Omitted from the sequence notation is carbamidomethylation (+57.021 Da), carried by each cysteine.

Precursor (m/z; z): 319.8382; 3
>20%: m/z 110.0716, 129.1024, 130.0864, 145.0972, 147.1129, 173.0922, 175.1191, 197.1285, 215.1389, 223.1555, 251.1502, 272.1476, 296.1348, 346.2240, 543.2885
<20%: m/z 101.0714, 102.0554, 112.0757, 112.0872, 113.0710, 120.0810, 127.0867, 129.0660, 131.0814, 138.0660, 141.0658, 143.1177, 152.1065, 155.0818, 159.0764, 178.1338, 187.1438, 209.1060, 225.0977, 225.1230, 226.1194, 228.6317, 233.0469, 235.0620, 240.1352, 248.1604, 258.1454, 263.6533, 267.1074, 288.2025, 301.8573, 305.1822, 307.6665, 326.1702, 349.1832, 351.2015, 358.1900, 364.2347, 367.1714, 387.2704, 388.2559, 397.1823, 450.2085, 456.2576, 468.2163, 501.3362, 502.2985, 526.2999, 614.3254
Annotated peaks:
102.0554 a1
110.0716 immonium H
129.1024 y1-H2O
130.0864 y1-NH3
147.1129 y1
215.1389 a2
225.1230 b2-H2O
228.6317 y4++
248.1604 y2
272.1476 y5++
296.1348 int. ASH
307.6665 y6++
326.1702 b3-H2O
349.1832 y7-H2O++
358.1900 y7++
367.1714 int. ASHA
397.1823 int. TASH
456.2576 y4
543.2885 y5
614.3254 y6
Top candidate: ELTASHATK
Conf.: 0.99
Modified residues: none; Elemental formula: C40H68N12O15; Monoisotopic mass: 956.4927 Da; Share of listed intensity explained: 46%; Bonds covered: 6 of 8; Protein match: Dehydrogenase/reductase SDR family member 7B (DHRS7B, Q6IAN0); Species: Homo sapiens; Observed mass: 956.493 Da; Order taken from the database: E1-L2, H6-A7

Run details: The sample material stems from Homo sapiens. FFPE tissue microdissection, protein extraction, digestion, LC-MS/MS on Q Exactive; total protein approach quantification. The proteins underwent trypsin digestion. Fragmentation method: HCD.